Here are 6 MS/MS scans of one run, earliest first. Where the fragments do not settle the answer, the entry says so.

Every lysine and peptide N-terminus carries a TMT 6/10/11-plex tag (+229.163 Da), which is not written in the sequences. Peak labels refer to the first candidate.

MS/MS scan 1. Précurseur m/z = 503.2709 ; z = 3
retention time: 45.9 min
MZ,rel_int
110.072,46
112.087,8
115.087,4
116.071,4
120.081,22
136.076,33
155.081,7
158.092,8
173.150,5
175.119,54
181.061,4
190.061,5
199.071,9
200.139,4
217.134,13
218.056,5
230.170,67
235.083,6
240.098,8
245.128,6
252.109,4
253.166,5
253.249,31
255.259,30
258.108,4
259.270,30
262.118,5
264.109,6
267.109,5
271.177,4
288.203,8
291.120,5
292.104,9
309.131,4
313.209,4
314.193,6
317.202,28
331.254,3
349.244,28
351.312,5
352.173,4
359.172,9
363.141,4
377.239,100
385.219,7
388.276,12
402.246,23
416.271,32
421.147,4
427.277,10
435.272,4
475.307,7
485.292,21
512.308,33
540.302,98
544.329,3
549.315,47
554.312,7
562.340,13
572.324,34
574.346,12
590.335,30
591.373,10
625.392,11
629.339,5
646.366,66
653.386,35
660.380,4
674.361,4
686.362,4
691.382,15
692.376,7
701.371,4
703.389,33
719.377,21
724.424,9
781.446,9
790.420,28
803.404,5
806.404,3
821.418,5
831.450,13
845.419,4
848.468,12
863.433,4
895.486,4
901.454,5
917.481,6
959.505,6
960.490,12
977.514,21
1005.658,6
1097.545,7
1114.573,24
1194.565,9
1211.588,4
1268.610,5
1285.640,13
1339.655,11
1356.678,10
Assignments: immonium R-17 112.087, immonium F 120.081, y1-17 158.092, y1 175.119, whole tag 230.170, y2-17 271.177, y2 288.203, b1 317.202, internal PFN 359.172, y3-17 385.219, a2 388.276, y3 402.246, b2 416.271, a3 475.307, b3-18 485.292, y4 549.315, a4 562.340, b4-18 572.324, b4 590.335, y5-17 629.339, y5 646.366, y6-17 686.362, b5-17 701.371, y6 703.389, y7 790.420, b7-17 845.419, y8-17 901.454, b8 959.505
Proposed peptide: SVSSQSGPFNLR (0.75)

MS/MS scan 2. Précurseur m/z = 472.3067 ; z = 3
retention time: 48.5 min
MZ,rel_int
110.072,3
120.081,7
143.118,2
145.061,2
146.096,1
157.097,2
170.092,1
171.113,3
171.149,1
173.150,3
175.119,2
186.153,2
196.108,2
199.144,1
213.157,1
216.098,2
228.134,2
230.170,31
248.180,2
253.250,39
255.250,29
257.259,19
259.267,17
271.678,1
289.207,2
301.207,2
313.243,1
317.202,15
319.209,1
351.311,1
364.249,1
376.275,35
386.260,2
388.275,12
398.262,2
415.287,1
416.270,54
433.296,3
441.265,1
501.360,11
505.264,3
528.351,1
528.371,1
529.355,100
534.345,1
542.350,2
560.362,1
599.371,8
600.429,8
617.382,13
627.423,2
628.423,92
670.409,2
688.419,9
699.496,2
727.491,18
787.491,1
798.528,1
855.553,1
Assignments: internal VA-28 143.118, internal GS 145.061, internal VA 171.113, internal VV-28 171.149, internal VV 199.144, internal LV 213.157, internal AGS 216.098, internal VAG 228.134, whole tag 230.170, y3-18^2 271.678, a1 289.207, b1 317.202, y1 376.275, a3 501.360, b3 529.355, y3-18 542.350, y3 560.362, y4-18 599.371, a4 600.429, y4 617.382, b4 628.423, y5-18 670.409, y5 688.419, a5 699.496, b5 727.491, y6 787.491, b6 798.528, b7 855.553
Proposed peptide: SLVVVAGSPK (0.85) or SVLVVAGSPK (0.15)
These differ by one swap of neighbours.
Modifications: only the fixed ones
Source protein: Uncharacterized protein (KIW84_057454, A0A9D4X384)
Peptide ends: one end was not made by the enzyme
Residues the ladder does not order: L2-V3, S8-P9

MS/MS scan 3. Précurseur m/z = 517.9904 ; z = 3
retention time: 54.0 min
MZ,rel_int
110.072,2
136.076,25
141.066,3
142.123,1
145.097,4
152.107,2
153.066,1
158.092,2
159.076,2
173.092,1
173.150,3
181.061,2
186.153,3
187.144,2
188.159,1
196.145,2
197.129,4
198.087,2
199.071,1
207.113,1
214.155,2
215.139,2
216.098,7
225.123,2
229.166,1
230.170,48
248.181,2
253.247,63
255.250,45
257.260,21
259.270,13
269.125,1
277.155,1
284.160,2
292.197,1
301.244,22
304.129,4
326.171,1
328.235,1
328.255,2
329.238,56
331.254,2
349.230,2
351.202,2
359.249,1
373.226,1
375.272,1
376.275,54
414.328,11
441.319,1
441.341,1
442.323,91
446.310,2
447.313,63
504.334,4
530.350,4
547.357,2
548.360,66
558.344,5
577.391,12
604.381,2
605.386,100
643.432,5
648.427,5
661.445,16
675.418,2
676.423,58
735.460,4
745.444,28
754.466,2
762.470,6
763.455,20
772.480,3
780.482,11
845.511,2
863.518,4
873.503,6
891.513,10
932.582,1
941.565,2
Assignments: immonium Y 136.076, internal AS-18 141.066, internal TA-28 145.097, internal AS 159.076, internal TA 173.092, internal LT-28 187.144, internal LT-18 197.129, internal SQ-18 198.087, internal LT 215.139, internal SQ 216.098, whole tag 230.170, internal IY 277.155, a1 301.244, b1 329.238, y1-17 359.249, y1 376.275, a2 414.328, b2 442.323, y2 447.313, y3-18 530.350, y3 548.360, a3 577.391, b3 605.386, y4-18 643.432, a4 648.427, y4 661.445, b4 676.423, a5 735.460, b5-18 745.444, b5 763.455, y5-17 772.480, a6 863.518, b6-18 873.503, b6 891.513
Proposed peptide: VIYASQLTAK (0.99)
Modifications: only the fixed ones
Residues the ladder does not order: none

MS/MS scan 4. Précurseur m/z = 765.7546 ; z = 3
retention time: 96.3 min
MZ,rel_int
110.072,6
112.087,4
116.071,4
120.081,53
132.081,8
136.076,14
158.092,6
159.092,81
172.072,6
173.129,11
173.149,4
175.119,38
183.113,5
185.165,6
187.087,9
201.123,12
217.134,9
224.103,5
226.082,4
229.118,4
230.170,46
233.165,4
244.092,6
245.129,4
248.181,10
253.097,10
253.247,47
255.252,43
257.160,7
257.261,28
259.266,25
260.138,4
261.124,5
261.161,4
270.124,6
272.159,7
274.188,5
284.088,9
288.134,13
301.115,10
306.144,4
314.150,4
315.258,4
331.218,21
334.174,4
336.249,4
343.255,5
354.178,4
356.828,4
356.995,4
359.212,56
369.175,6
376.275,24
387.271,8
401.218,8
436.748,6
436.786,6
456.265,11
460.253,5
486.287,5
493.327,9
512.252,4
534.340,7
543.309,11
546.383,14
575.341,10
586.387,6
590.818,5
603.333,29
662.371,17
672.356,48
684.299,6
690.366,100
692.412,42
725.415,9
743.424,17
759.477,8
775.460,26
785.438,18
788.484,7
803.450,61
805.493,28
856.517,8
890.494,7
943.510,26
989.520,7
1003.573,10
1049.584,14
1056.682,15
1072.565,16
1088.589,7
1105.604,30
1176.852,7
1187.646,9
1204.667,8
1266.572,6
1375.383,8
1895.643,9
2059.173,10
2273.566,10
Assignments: immonium R-17 112.087, immonium F 120.081, y1-17 158.092, immonium W 159.092, internal GN 172.072, internal SI-28 173.129, y1 175.119, internal SI-18 183.113, internal SI 201.123, internal PF-28 217.134, internal NE-18 226.082, whole tag 230.170, internal FI-28 233.165, internal NE 244.092, internal PF 245.129, y2-17 257.160, internal WT-28 260.138, internal FI 261.161, internal WT-18 270.124, internal LGT 272.159, y2 274.188, internal WT 288.134, internal GNE 301.115, internal GTF 306.144, a1 331.218, b1 359.212, y3 387.271, internal IWT 401.218, b2 456.265, y4 534.340, a3 575.341, b3 603.333, a4 662.371, b4-18 672.356, b4 690.366, y6 692.412, a5 775.460, b5-18 785.438, b5 803.450, y7 805.493, b6 989.520, b7-18 1072.565, y10 1105.604, y11-17 1187.646, y11 1204.667
Proposed peptide: EPFSIWTVGNELGTFIVR at M+1 (0.99)
Modifications: only the fixed ones
Source protein: PH domain-containing protein (KIW84_025116, A0A9D4YHF3)
Residues the ladder does not order: G9-E11, G13-T14

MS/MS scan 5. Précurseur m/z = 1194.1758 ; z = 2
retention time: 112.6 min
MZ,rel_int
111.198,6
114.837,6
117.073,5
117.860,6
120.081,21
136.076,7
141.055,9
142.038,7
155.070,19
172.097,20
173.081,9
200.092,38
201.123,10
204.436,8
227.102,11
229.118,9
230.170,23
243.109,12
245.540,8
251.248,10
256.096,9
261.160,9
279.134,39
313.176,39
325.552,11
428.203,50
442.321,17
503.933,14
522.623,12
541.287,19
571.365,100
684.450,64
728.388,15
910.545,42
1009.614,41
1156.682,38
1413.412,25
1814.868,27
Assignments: immonium F 120.081, immonium Y 136.076, internal EV-28 201.123, internal PE 227.102, internal EV 229.118, whole tag 230.170, internal NQ 243.109, internal FI 261.160, y2 279.134, b2 442.321, b3 571.365, b4 684.450, b6 910.545, b7 1009.614, b8 1156.682
Proposed peptide: VLELPEVFIGANQWGLIPY (0.90)
Modifications: only the fixed ones
Source protein: Plant/T31B5-30 protein (KIW84_023854, A0A9D5BCE7)
Peptide ends: one end was not made by the enzyme
Residues the ladder does not order: V1-L2, P5-E6, I9-I17, P18-Y19

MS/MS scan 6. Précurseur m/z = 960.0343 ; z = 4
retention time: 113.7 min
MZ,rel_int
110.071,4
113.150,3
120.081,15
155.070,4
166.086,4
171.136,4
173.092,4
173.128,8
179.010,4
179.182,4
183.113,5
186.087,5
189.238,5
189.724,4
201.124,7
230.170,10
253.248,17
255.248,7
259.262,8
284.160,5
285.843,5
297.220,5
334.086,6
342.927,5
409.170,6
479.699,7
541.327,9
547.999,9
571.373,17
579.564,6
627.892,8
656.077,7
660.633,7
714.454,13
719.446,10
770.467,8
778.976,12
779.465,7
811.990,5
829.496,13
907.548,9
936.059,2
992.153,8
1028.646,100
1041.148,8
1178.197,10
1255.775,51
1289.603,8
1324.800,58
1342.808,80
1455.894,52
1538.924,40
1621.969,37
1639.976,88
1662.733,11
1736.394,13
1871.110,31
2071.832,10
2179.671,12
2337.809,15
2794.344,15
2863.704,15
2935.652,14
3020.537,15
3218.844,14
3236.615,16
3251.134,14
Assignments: immonium F 120.081, y1 166.086, internal TA 173.092, internal SL-28 173.128, internal SL-18 183.113, internal GQ 186.087, internal SL 201.124, whole tag 230.170, b6^2 571.373, b9-18^2 719.446, b10-17^2 770.467, b10^2 778.976, b11^2 829.496, b13^2 907.548, b14^2 936.059, b5 1028.646, b7 1255.775, b8-18 1324.800, b8 1342.808, b9 1455.894, b10-18 1538.924, b11-18 1639.976, b14 1871.110, y30-17 3020.537
Proposed peptide: KNVLDINSLTTVGGVIGQGFDILGSTVDNLTAF (0.90)
Modifications: only the fixed ones
Peptide ends: one end was not made by the enzyme
Residues the ladder does not order: K1-D5, V12-G13, V15-A32

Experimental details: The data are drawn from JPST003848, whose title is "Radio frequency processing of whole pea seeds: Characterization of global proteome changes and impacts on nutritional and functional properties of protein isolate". Organism: Lathyrus oleraceus subsp. oleraceus. Peptides were produced with trypsin as the protease. Run on Q Exactive.